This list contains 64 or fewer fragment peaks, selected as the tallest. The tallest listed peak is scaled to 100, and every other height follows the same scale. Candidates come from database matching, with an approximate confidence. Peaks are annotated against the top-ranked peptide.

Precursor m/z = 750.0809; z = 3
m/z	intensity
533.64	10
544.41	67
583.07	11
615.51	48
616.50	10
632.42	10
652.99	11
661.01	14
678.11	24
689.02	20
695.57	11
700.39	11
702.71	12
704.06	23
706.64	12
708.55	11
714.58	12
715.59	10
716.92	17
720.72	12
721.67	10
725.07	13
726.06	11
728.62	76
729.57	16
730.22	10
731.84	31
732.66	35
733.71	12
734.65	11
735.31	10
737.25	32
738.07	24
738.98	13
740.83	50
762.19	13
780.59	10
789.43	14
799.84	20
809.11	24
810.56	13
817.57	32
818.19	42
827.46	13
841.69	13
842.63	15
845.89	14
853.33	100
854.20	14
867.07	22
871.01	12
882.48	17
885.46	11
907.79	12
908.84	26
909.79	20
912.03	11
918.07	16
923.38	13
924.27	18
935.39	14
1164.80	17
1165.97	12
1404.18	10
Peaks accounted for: 544.41 y5; 615.51 y6 +A; 728.62 y7 +L; 827.46 y8 +V; 706.64 y14^2+; 735.31 y15^2+ +G; 780.59 b8; 533.64 b11^2+ +GDI; 1164.80 b12 +V; 583.07 b12^2+; 632.42 b13^2+ +V; 661.01 b14^2+ +G; 817.57 b17^2+ +TVL; 853.33 b18^2+ +A; 810.56 y8-17; 702.71 b15-18^2+; 616.50 y6 isotope; 729.57 y7 isotope; 1165.97 b12 isotope
Likeliest peptide: VGLNPAEVGDIVVGTVLAPGSQR - 0.90
Chemical formula: C98H166N28O32
Calculated monoisotopic mass: 2247.2223 Da
Error: -0.6 ppm
Intensity explained: 38%
Order taken from the database: V1-V8, D10-I11, P19-R23

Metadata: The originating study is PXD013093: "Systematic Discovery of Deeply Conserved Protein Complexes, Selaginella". Sample: Selaginella moellendorffii. Experimental condition: run type: fraction series; material: green tissue; extract: native protein extract, size exclusion chromatography; fraction: SEC fraction 06. Cleaved with trypsin. The mass spectrometer was Orbitrap Fusion Lumos. The fragment scans are low resolution (about ±0.5 m/z).